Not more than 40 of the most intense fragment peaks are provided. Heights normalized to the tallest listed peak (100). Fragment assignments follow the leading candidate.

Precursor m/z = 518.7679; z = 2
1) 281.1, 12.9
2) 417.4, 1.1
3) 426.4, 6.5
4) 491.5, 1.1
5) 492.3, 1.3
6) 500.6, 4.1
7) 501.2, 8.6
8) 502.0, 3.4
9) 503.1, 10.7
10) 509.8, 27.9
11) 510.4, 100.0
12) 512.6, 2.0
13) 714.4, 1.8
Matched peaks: precursor-H2O++ at 509.8, y7++ at 426.4
ID: QGHSTHTLR (prob. 0.90)
Precursor error: +0.2 ppm; Source protein: F-box/LRR-repeat protein 16 (Fbxl16, A2RT62); Organism: Mus musculus; Observed mass: 1035.521 Da

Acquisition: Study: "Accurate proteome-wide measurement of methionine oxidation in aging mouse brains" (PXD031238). Origin (species): Mus musculus. Sample conditions: strain: C57BL/6; material: brain cortex. The protein sample was treated with trypsin for digestion. Precursors were fragmented using CID; instrument: Orbitrap Fusion Lumos. The fragment scans are low resolution (about ±0.5 m/z).